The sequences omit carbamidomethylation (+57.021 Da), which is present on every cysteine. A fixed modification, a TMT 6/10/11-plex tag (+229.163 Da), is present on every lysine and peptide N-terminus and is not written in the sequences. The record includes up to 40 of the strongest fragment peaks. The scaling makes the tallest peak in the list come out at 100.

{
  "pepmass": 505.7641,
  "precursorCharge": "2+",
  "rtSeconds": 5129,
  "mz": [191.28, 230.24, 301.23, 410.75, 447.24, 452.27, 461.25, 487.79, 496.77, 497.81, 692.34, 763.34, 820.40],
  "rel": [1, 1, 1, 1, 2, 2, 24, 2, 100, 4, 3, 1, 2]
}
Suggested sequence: M[+15.9949]ALMAGTA 55% or MALM[+15.9949]AGTA 35%
From protein: 60S ribosomal protein L10 (PAPYR_5334, A0ABQ8UHV8); Location: 211-218; Measured neutral mass: 1009.514 Da
Peak labels for the leading candidate: parent-H2O²⁺ at 496.77, b7²⁺ at 461.25, b4 at 692.34, b6 at 820.40, b5 at 763.34, y4-H2O at 301.23

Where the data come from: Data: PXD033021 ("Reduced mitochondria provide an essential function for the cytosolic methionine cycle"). Taxonomy: Paratrimastix pyriformis. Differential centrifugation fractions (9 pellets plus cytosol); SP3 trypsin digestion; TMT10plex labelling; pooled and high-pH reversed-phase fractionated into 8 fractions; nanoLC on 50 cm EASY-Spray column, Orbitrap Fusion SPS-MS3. Recorded for this sample: material: cells; tmt channels: differential centrifugation subcellular fractions (LOPIT). Protease for the digest: trypsin. Fragment spectra were generated by CID and measured on Orbitrap Fusion. Fragment m/z values are accurate only to about 0.5.